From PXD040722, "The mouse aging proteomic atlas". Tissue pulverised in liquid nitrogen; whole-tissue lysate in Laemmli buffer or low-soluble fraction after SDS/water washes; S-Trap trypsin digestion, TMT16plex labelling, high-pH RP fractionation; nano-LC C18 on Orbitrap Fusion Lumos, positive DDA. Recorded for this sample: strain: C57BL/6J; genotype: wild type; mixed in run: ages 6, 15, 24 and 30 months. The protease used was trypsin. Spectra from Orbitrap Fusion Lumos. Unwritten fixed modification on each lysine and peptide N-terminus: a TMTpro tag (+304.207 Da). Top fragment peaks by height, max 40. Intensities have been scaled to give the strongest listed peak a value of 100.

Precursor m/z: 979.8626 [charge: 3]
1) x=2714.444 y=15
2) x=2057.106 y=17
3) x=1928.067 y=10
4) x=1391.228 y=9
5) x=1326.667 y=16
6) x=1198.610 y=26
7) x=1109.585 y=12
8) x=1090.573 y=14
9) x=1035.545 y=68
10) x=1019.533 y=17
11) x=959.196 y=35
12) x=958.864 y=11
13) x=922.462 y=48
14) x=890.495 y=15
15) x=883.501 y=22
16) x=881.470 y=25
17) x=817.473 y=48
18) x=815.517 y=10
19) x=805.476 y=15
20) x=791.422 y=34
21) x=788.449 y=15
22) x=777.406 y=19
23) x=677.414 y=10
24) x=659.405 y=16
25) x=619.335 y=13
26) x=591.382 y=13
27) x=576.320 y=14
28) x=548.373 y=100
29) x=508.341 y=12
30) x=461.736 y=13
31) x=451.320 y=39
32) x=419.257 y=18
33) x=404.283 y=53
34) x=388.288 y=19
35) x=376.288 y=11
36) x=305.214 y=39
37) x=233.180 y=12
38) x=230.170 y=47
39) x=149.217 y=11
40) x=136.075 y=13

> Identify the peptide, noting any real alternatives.
NAESAIEALKEYEPEM[+15.9949]GK
P(correct): 99%

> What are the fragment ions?
817.473 → y5-CH4SO
305.214 → whole tag
451.320 → y1
881.470 → y5
777.406 → b5
419.257 → b1
1019.533 → b7
2057.106 → b13
890.495 → b6
1090.573 → b8
619.335 → b3
591.382 → y3-CH4SO
136.075 → imm. Y
1109.585 → y7-CH4SO
508.341 → y2
1928.067 → b12

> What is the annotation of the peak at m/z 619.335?
m/z 619.335 represents b3, namely the first 3 residues (NAE), charge 1+.